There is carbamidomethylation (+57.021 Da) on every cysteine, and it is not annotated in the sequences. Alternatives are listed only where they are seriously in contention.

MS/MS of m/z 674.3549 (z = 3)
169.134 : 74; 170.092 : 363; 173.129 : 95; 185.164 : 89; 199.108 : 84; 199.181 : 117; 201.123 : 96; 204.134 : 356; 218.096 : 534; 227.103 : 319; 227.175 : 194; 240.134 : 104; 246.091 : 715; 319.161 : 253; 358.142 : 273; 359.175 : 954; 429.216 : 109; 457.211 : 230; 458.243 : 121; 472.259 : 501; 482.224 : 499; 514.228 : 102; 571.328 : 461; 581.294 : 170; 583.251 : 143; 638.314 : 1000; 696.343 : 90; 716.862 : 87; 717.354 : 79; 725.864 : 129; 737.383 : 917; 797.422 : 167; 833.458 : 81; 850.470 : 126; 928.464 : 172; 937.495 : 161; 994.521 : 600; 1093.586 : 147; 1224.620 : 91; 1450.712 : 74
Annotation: 173.129 = int(SI-CO), 199.108 = int(PE-CO), 199.181 = int(II-CO), 201.123 = int(SI), 204.134 = y2, 218.096 = a2, 227.103 = int(PE), 227.175 = int(II), 246.091 = b2, 319.161 = y3, 358.142 = int(PEM), 359.175 = b3, 457.211 = int(VPEM), 472.259 = b4, 482.224 = y4, 571.328 = b5, 581.294 = y5, 638.314 = y6, 716.862 = y14-H2O^2, 717.354 = y14-NH3^2, 725.864 = y14^2, 737.383 = y7, 797.422 = b7, 850.470 = y8, 928.464 = b8, 937.495 = y9, 994.521 = y10, 1093.586 = y11, 1224.620 = y12, 1450.712 = y14
Top hit: NMIIVPEMVGSIVGVYN(+0.98)GK
Conf.: very high
PTMs: deamidation on N17; Chemical formula: C90H149N21O27S2; Theoretical neutral mass: 2020.0373 Da; Matched intensity: 88%; Backbone bonds with an ion: 15 of 18; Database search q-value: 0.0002; Source protein: 40S ribosomal protein S15 (PSYICH_LOCUS1967, A0A9P0G803); Position in protein: 85-103; Organism: Psylliodes chrysocephalus; Order not fixed by the main ion series: N1-M2, P6-E7, G18-K19

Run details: The sample was sourced from Psylliodes chrysocephalus. The sample: material: whole body, adult females (pool of 4). The protease used was trypsin. Instrument and fragmentation method: Q Exactive, HCD.